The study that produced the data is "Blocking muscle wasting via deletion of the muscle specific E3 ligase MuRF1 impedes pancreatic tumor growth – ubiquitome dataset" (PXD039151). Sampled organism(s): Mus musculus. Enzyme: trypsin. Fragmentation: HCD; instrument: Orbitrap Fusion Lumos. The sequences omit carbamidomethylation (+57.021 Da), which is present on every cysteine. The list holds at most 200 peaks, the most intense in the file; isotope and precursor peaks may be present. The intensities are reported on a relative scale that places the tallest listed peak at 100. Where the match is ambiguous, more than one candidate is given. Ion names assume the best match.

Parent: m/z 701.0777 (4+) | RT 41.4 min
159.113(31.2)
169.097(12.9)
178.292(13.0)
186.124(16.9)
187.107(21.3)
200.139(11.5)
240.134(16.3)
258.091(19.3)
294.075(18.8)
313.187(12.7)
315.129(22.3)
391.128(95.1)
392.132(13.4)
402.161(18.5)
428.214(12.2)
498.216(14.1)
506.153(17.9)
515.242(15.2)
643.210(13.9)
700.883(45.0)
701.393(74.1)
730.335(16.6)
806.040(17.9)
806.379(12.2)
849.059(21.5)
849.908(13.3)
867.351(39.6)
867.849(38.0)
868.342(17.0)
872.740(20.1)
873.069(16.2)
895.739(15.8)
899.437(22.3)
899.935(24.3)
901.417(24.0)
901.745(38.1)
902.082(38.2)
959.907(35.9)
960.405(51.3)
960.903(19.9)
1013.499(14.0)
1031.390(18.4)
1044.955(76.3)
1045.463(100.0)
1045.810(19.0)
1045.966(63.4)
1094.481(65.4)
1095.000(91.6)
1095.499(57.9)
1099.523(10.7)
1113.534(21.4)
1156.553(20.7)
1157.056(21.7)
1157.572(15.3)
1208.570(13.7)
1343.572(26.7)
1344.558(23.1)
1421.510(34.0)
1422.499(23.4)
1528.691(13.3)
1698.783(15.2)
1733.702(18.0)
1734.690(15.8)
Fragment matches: 294.075 -> y2, 391.128 -> y3, 506.153 -> y4, 643.210 -> y5, 1421.510 -> y12, 1733.702 -> y15, 867.351 -> y15^2+, 959.907 -> y17^2+, 1044.955 -> y19^2+, 1094.481 -> y20^2+, 901.417 -> y25^3+, 187.107 -> b2, 169.097 -> b2-H2O, 240.134 -> b3-H2O, 159.113 -> a2, 186.124 -> internal GK, 258.091 -> internal PC, 313.187 -> internal KPS, 315.129 -> internal AEN, 402.161 -> internal SAEN, 428.214 -> internal AENI, 392.132 -> y3 M+1, 867.849 -> y15^2+ M+1, 901.745 -> y25^3+ M+1, 902.082 -> y25^3+ M+2, 960.405 -> y17^2+ M+1, 960.903 -> y17^2+ M+2, 1045.463 -> y19^2+ M+1, 1045.966 -> y19^2+ M+2
Matches:
* VSAENIVGIGKPSKPSECYAAHDPCD, very likely
Mods: only the fixed ones | Chemical formula: C118H185N33O42S2 | Error: +0.7 ppm | Share of listed intensity explained: 55% | Species: Mus musculus | Residues whose order the peaks leave open: A3-I6, G8-I9, G10-K11, P12-K14, P15-A21, C25-D26